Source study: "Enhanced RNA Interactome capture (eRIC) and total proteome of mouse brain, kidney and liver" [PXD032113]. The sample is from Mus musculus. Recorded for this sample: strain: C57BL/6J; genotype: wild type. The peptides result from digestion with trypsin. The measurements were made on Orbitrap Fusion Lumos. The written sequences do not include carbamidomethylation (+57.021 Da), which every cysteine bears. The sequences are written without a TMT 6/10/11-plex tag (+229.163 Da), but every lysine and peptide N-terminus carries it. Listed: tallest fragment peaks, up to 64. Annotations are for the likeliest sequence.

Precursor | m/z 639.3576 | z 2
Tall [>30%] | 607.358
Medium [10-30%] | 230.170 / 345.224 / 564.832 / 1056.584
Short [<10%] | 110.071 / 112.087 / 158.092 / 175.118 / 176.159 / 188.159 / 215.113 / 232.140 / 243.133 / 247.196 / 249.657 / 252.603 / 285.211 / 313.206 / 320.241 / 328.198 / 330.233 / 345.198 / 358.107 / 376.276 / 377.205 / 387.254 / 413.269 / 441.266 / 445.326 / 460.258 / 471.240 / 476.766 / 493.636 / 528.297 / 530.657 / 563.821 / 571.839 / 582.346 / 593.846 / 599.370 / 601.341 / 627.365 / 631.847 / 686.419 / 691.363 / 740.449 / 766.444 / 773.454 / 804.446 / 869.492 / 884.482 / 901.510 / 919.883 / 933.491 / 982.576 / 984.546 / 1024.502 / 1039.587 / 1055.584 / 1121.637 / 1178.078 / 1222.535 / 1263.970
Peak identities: 112.087 is R-NH3 immonium | 158.092 is y1-NH3 | 175.118 is y1 | 215.113 is y2-NH3 | 230.170 is whole tag | 232.140 is y2 | 328.198 is y3-NH3 | 345.224 is y3 | 377.205 is b1 | 441.266 is b2-CH4SO | 528.297 is b3-CH4SO | 607.358 is prec-CH4SO²⁺ | 627.365 is b4-CH4SO | 686.419 is y6 | 691.363 is b4 | 740.449 is b5-CH4SO | 773.454 is y7 | 804.446 is b5 | 869.492 is b6-CH4SO | 884.482 is y8-NH3 | 901.510 is y8 | 933.491 is b6 | 982.576 is b7-CH4SO
Top candidate: M(ox)QSVIELGR 99%
Modifications: oxidation on M1
Chemical formula: C51[13C]4H97N14[15N]O17S
Calculated monoisotopic mass: 1276.7012 Da
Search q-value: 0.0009
From protein: Isoleucine--tRNA ligase, cytoplasmic (Iars1, Q8BU30)
Residues: 825-833
Observed mass: 1276.701 Da
Residues whose order the peaks leave open: none